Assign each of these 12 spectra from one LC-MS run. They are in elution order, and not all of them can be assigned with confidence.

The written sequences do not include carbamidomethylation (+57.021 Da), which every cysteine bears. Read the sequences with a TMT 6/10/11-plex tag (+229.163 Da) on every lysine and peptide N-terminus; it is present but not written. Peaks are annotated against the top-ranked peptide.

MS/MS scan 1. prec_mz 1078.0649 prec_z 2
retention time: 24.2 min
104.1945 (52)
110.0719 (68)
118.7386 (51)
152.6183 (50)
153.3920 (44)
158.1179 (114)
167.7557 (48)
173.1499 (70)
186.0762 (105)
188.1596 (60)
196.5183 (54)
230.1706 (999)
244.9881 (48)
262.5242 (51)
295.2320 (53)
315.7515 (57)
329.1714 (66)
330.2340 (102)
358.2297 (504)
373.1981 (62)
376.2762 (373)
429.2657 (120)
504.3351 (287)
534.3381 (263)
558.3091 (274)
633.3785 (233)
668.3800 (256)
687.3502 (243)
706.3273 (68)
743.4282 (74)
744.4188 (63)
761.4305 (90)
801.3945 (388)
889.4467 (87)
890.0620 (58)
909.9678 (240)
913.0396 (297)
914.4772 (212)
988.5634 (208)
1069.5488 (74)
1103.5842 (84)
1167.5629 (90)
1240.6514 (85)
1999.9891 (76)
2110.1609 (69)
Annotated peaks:
110.0719	imm. H
230.1706	tag ion
330.2340	a1
358.2297	b1
376.2762	y1
429.2657	b2
504.3351	y2
558.3091	b3
633.3785	y3
687.3502	b4
743.4282	y4-H2O
761.4305	y4
801.3945	b5
914.4772	b6
988.5634	y6
1103.5842	y7
1240.6514	y8
Likeliest peptide: QAEENLHDQVQEQK as its M+1 isotope
ID confidence: 99%
Competing matches: -
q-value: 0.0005

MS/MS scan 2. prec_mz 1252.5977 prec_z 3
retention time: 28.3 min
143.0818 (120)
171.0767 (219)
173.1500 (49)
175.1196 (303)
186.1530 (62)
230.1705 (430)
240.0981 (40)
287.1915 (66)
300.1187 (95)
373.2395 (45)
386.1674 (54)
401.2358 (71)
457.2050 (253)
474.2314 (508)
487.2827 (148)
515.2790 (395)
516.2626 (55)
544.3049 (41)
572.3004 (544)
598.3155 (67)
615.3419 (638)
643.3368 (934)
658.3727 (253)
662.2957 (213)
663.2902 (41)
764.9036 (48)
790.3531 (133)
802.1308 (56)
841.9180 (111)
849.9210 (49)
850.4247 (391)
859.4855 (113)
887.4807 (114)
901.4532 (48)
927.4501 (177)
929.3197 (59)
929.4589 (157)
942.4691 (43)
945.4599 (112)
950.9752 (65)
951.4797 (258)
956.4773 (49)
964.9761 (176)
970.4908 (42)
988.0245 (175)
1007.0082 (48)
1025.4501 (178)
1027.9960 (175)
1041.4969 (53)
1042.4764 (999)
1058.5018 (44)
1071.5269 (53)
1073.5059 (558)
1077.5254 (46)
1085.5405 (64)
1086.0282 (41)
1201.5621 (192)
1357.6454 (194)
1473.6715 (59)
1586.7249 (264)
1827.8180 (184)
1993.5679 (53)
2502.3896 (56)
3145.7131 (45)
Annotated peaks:
143.0818	int(P[Oxidation]G-CO)
171.0767	int(P[Oxidation]G)
175.1196	y1
230.1705	tag ion
287.1915	b1
300.1187	int(P[Oxidation]GE)
373.2395	a2
386.1674	int(P[Oxidation]GSQ)
401.2358	b2
457.2050	y4-NH3
474.2314	y4
487.2827	a3
515.2790	b3
544.3049	a4
572.3004	b4
615.3419	a5
643.3368	b5
662.2957	y6
790.3531	y7
841.9180	b14-NH3(2+)
850.4247	b14(2+)
927.4501	b8
929.4589	b16(2+)
964.9761	b17(2+)
1025.4501	b9-NH3
1041.4969	b19-NH3(2+)
1042.4764	b9
1073.5059	y10
1085.5405	b20(2+)
1201.5621	y12
1357.6454	y27(2+)
1473.6715	y15
1586.7249	y16
1827.8180	y19
Likeliest peptide: GNNGAP[Oxidation]GNDGAKGDTGAP[Oxidation]GAP[Oxidation]GSQGAP[Oxidation]GLQGMP[Oxidation]GER
ID confidence: 70%
Competing matches: something else [30%]

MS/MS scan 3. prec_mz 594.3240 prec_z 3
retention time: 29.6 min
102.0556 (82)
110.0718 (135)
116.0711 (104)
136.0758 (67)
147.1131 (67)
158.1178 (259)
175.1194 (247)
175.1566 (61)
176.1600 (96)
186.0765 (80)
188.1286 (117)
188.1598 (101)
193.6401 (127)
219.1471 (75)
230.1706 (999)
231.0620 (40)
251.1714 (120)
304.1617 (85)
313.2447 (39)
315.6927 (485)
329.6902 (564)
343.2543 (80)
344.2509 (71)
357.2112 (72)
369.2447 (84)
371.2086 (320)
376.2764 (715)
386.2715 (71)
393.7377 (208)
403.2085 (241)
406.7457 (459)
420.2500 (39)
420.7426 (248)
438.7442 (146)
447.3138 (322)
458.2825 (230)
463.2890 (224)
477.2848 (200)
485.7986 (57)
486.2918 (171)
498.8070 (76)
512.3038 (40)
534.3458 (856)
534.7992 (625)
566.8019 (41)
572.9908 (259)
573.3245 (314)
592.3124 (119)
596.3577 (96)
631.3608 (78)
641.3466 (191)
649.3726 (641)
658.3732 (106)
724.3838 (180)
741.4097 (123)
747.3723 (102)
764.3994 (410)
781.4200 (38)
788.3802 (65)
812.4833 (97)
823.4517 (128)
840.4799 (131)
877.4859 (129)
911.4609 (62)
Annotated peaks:
102.0556	imm. E
193.6401	b1(2+)
230.1706	tag ion
329.6902	b3(2+)
376.2764	y1
386.2715	b1
403.2085	b4(2+)
447.3138	y2
512.3038	b2-NH3
534.3458	y3
566.8019	b7(2+)
572.9908	p-CH4SO(3+)
573.3245	p-CH4SO(3+) isotope
631.3608	y4-H2O
641.3466	b3-NH3
649.3726	y4
658.3732	b3
741.4097	b4-CH4SO
747.3723	y5-NH3
764.3994	y5
788.3802	b4-NH3
840.4799	b5-CH4SO
877.4859	y6
Likeliest peptide: RE[Methyl]EM[Oxidation]VLDDSAK
ID confidence: 60%
Competing matches: REE[Methyl]M[Oxidation]VLDDSAK [25%]
The doubt is over which residue is modified.

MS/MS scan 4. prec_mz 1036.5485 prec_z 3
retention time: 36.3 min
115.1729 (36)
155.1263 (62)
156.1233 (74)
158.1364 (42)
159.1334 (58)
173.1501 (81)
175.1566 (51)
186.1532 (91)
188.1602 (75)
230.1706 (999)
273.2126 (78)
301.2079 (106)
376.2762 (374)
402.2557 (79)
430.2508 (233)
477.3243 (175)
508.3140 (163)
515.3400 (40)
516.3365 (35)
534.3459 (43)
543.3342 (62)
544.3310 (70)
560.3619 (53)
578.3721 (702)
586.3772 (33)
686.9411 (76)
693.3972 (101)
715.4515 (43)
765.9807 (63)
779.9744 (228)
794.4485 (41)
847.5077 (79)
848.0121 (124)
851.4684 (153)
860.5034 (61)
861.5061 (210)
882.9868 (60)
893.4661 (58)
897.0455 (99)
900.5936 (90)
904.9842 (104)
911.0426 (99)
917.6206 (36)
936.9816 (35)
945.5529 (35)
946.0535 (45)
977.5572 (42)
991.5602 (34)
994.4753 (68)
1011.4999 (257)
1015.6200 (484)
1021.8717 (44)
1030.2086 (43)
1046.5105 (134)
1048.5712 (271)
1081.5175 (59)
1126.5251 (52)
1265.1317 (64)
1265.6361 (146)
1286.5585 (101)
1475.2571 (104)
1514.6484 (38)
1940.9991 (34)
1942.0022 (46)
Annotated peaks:
230.1706	tag ion
273.2126	a1
301.2079	b1
376.2762	y1
402.2557	a2
430.2508	b2
477.3243	y2
508.3140	b5(2+)
515.3400	a3
543.3342	b3
544.3310	int(KGE)
560.3619	y3-H2O
578.3721	y3
586.3772	int(LKD)
686.9411	b6(2+)
693.3972	y4
715.4515	b7(2+)
779.9744	b8(2+)
794.4485	y5
851.4684	y6
861.5061	b9(2+)
900.5936	b4
911.0426	b10(2+)
994.4753	y7-NH3
1011.4999	y7
1015.6200	b5
1030.2086	p-H2O(3+)
1046.5105	y14(2+)
1048.5712	b12(2+)
1126.5251	y8
1265.1317	b16(2+)
1265.6361	b16(2+) isotope
1286.5585	y9
Likeliest peptide: AELKDKGEYVCDCGTDTTK as its M+1 isotope
ID confidence: 99%
Competing matches: -
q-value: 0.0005

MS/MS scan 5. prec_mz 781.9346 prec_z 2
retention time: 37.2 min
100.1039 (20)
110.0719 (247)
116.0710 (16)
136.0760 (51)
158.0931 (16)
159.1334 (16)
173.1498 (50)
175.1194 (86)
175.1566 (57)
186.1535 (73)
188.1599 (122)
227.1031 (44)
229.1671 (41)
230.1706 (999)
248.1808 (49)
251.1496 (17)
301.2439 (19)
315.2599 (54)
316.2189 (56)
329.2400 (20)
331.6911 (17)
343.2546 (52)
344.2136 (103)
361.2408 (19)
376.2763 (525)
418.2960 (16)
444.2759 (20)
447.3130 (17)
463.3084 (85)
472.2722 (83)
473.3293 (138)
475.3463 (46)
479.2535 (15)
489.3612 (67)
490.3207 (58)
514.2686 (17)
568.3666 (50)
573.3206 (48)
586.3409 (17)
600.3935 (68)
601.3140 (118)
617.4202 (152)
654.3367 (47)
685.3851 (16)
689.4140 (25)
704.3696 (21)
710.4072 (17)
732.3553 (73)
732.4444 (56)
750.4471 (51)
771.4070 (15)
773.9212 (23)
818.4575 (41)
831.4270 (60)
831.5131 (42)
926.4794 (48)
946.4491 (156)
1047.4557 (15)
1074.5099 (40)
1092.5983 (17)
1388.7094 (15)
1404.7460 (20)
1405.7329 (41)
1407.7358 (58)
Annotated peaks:
230.1706	tag ion
316.2189	a1
344.2136	b1
376.2763	y1
444.2759	a2
472.2722	b2
489.3612	y2
573.3206	a3
600.3935	y3-NH3
601.3140	b3
617.4202	y3
732.3553	b4
732.4444	y4
831.4270	b5
831.5131	y5
946.4491	b6
1074.5099	b7
Likeliest peptide: NQEMVN[Deamidated]QIK
ID confidence: 99%
Competing matches: -
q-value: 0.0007

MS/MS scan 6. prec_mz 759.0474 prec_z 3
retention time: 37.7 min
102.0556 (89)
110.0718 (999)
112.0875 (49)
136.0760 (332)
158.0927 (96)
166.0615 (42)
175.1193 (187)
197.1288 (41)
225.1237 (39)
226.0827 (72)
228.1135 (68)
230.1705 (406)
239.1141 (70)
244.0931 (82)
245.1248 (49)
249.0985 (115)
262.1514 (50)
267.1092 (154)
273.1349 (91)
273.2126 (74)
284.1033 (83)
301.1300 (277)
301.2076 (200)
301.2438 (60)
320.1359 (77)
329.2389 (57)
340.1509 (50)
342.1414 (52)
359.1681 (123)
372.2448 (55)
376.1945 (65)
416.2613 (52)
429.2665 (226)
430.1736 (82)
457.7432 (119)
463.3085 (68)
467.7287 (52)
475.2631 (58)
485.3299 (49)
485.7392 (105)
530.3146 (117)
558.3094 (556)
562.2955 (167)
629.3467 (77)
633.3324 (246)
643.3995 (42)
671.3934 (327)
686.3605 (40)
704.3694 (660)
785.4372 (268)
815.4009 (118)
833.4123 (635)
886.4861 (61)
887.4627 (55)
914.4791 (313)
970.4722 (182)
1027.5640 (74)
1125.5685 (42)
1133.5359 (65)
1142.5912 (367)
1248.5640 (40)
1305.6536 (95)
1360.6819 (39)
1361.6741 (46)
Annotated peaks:
102.0556	imm. E
110.0718	imm. H
112.0875	imm. R-NH3
136.0760	imm. Y
158.0927	y1-NH3
175.1193	y1
226.0827	int(NE-H2O)
230.1705	tag ion
239.1141	int(HE-CO)
244.0931	int(NE)
245.1248	y2-NH3
249.0985	int(HE-H2O)
262.1514	y2
267.1092	int(HE)
273.1349	y5-NH3(2+)
273.2126	a1
301.1300	int(YH)
301.2076	b1
359.1681	y3-NH3
376.1945	y3
429.2665	b2
430.1736	int(YHE)
475.2631	y4
485.7392	y9(2+)
530.3146	a3
558.3094	b3
562.2955	y5
633.3324	y6
643.3995	a4
671.3934	b4
686.3605	y7-H2O
704.3694	y7
785.4372	b5
815.4009	y8-H2O
833.4123	y8
886.4861	a6
914.4791	b6
970.4722	y9
1027.5640	b7
1125.5685	b8-NH3
1133.5359	y10
1142.5912	b8
1248.5640	y11
1305.6536	b9
Likeliest peptide: AQELNELDYHEAASVNSR
ID confidence: 99%
Competing matches: -
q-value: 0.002

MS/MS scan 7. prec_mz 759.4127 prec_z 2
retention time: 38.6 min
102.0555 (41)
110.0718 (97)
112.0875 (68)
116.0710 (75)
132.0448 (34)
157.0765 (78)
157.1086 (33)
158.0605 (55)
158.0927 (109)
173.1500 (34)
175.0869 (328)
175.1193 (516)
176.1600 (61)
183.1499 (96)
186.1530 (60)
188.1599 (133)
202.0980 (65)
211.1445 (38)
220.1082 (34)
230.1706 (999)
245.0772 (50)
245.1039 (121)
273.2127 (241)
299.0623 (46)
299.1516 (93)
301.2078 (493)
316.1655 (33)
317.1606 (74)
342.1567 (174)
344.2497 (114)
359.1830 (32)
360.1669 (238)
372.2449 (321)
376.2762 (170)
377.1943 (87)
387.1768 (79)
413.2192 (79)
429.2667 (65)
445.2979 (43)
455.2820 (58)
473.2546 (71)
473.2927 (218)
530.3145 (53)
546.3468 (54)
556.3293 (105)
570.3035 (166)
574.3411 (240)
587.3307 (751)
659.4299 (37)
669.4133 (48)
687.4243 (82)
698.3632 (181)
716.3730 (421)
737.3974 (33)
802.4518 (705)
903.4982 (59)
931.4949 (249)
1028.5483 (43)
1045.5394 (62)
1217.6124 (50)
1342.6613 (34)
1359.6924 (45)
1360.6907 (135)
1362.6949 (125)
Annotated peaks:
102.0555	imm. E
112.0875	imm. R-NH3
157.1086	y1-H2O
158.0927	y1-NH3
175.1193	y1
183.1499	int(PI-CO)
211.1445	int(PI)
230.1706	tag ion
245.0772	int(DE)
273.2127	a1
301.2078	b1
316.1655	int(IW[Oxidation])
344.2497	a2
359.1830	y2-H2O
360.1669	y2-NH3
372.2449	b2
377.1943	y2
413.2192	int(PIW[Oxidation])
445.2979	a3
455.2820	b3-H2O
473.2546	y3-NH3
473.2927	b3
546.3468	a4
556.3293	b4-H2O
570.3035	y4-NH3
574.3411	b4
587.3307	y4
659.4299	a5
669.4133	b5-H2O
687.4243	b5
698.3632	y5-H2O
716.3730	y5
802.4518	b6
903.4982	a7
931.4949	b7
1028.5483	b8
1045.5394	y8
1217.6124	y10
Likeliest peptide: AATTLDEPIW[Oxidation]R
ID confidence: 90%
Competing matches: -
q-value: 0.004

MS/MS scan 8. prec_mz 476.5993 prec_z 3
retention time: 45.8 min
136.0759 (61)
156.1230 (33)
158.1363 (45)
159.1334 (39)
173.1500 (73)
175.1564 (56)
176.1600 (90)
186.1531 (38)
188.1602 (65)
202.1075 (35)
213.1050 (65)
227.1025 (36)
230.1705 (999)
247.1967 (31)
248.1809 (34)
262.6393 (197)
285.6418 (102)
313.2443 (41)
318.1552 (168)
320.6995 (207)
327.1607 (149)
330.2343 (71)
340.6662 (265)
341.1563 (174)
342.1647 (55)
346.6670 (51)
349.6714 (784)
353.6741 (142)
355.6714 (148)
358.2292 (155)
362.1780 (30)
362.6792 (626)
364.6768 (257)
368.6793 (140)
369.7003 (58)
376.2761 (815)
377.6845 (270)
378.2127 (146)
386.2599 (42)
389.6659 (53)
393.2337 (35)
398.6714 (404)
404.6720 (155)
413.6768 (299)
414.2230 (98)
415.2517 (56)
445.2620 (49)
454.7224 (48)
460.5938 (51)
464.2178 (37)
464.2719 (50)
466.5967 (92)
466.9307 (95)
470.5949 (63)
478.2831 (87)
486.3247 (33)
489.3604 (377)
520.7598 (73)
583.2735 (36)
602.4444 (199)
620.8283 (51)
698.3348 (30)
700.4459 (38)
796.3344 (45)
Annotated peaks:
230.1705	tag ion
330.2343	a1
358.2292	b1
369.7003	y4-NH3(2+)
376.2761	y1
378.2127	y4(2+)
445.2620	b2
470.5949	p-H2O(3+)
489.3604	y2
602.4444	y3
Likeliest peptide: QSVEDILK, carrying a calcium ion in place of two protons (+37.947 Da) at an undetermined site
ID confidence: 90%
Competing matches: -

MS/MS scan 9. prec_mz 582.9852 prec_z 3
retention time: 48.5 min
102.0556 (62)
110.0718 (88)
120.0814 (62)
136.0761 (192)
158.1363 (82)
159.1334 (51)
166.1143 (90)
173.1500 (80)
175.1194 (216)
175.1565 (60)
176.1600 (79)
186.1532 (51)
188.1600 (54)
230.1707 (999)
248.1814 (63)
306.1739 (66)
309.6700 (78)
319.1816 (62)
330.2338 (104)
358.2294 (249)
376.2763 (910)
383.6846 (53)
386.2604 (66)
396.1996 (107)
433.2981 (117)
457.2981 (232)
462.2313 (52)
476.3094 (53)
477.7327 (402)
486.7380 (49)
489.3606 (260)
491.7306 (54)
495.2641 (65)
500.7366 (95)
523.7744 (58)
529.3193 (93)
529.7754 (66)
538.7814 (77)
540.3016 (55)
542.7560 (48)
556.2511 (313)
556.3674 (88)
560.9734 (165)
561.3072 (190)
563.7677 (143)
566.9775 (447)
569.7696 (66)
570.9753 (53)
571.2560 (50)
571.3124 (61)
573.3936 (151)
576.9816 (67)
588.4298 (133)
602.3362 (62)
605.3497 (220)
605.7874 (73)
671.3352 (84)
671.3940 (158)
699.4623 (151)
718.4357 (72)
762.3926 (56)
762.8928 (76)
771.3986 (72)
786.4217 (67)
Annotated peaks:
136.0761	imm. Y
230.1707	tag ion
330.2338	a1
358.2294	b1
376.2763	y1
457.2981	b2
489.3606	y2
495.2641	y6(2+)
529.7754	y7-H2O(2+)
538.7814	y7(2+)
556.3674	b3
576.9816	p-H2O(3+)
588.4298	y3
671.3940	b4
Likeliest peptide: QVVDSAYEVIK, carrying a calcium ion in place of two protons (+37.947 Da) at an undetermined site
ID confidence: 90%
Competing matches: -

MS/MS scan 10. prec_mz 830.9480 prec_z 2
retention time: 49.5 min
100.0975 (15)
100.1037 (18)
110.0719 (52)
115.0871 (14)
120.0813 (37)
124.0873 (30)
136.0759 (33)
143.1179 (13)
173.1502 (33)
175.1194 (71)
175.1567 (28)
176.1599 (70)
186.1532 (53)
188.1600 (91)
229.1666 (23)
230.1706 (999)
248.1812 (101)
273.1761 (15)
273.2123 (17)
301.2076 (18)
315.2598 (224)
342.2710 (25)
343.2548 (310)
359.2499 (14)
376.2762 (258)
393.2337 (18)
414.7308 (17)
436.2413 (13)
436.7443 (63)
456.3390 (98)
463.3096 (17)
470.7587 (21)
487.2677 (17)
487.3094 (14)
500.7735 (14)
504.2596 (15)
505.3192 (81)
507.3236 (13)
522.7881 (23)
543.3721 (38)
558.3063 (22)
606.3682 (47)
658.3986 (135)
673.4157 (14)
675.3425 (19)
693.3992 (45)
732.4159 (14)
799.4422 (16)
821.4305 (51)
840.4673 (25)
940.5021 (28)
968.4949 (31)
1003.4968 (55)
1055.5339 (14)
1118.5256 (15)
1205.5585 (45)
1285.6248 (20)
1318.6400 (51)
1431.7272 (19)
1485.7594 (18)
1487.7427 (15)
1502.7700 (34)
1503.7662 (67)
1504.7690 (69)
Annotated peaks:
120.0813	imm. F
230.1706	tag ion
315.2598	a1
343.2548	b1
359.2499	y1-NH3
376.2762	y1
456.3390	b2
487.3094	y2-H2O
505.3192	y2
543.3721	b3
606.3682	y3
658.3986	b4
693.3992	y4
821.4305	b5
840.4673	y5
940.5021	a6
968.4949	b6
1003.4968	y6
1055.5339	b7
1118.5256	y7
1205.5585	y8
1285.6248	b9
1318.6400	y9
Likeliest peptide: ILSDM[Dioxidation]FSTEK
ID confidence: 90%
Competing matches: -
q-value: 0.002

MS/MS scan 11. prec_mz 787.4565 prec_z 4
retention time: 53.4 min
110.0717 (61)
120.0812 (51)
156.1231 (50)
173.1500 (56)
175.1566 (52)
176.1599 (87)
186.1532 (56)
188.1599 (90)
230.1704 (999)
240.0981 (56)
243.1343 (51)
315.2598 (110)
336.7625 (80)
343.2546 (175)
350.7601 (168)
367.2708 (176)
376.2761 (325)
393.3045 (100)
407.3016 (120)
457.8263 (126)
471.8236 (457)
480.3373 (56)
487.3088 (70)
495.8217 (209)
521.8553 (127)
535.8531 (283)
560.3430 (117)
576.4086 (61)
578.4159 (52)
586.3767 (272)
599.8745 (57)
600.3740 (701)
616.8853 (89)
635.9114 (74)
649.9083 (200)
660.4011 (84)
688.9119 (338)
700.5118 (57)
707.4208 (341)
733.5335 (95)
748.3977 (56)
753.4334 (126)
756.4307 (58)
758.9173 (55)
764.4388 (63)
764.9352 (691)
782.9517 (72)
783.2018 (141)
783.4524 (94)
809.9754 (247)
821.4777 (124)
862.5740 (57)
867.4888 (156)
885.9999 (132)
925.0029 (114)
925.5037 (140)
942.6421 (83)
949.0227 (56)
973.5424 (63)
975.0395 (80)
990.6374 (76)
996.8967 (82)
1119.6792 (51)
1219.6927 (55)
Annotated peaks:
230.1704	tag ion
243.1343	int(LE)
315.2598	a1
343.2546	b1
350.7601	b2(2+)
367.2708	y2(2+)
376.2761	y1
407.3016	b3(2+)
471.8236	b4(2+)
487.3088	y4-NH3(2+)
495.8217	y4(2+)
535.8531	b5(2+)
560.3430	y5(2+)
600.3740	b6(2+)
616.8853	y6(2+)
649.9083	b7(2+)
660.4011	y7(2+)
688.9119	y8(2+)
700.5118	b2
707.4208	b8(2+)
733.5335	y2
753.4334	y9(2+)
764.9352	b9(2+)
782.9517	p-H2O(4+)
783.2018	p-NH3(4+)
783.4524	p-NH3(4+) isotope
809.9754	y10(2+)
821.4777	b10(2+)
862.5740	y3
867.4888	y11(2+)
885.9999	b11(2+)
925.0029	y12(2+)
925.5037	y12(2+) isotope
942.6421	b4
949.0227	b13-H2O(2+)
990.6374	y4
1119.6792	y5
Likeliest peptide: IKLEQQ[Deamidated]VDDLEGSLEQEKK
ID confidence: 95%
Competing matches: -
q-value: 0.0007

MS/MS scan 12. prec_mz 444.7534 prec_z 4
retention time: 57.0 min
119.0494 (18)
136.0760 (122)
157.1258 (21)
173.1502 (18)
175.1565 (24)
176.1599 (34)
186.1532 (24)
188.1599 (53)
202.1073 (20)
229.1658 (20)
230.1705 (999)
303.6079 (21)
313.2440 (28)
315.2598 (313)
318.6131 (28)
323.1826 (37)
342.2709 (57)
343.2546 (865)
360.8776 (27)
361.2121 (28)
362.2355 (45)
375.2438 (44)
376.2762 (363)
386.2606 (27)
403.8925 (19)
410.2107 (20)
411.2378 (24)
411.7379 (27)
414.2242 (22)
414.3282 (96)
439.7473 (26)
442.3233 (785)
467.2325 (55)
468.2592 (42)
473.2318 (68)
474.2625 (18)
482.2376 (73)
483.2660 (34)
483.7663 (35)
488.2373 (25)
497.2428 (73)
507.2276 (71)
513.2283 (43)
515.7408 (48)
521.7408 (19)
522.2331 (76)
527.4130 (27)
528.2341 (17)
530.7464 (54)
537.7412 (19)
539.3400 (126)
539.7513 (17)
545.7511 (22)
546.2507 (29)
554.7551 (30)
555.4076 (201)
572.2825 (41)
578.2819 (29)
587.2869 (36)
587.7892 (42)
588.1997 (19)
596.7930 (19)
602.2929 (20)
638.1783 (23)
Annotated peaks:
136.0760	imm. Y
230.1705	tag ion
315.2598	a1
343.2546	b1
376.2762	y1
410.2107	y4(2+)
414.3282	a2
442.3233	b2
488.2373	y6-H2O(2+)
497.2428	y6(2+)
527.4130	a3
539.3400	y2
545.7511	y7-H2O(2+)
546.2507	y7-H2O(2+) isotope
554.7551	y7(2+)
555.4076	b3
602.2929	y8-H2O(2+)
Likeliest peptide: IVLLDSSLEYK with a calcium ion in place of two protons (+37.947 Da) (unlocalised)
ID confidence: 90%
Competing matches: -

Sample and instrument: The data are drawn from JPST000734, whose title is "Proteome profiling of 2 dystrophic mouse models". organism=Mus musculus. The sample: strain: C57BL/6 background; material: tibialis anterior muscle; health: mixed: healthy and Duchenne muscular dystrophy models; time: 16 weeks of age; multiplexed genotypes: wild type, mdx, mdx52 (3 mice each); fraction: IEF fraction 41. The digestion used trypsin. Measured on Q Exactive (HCD).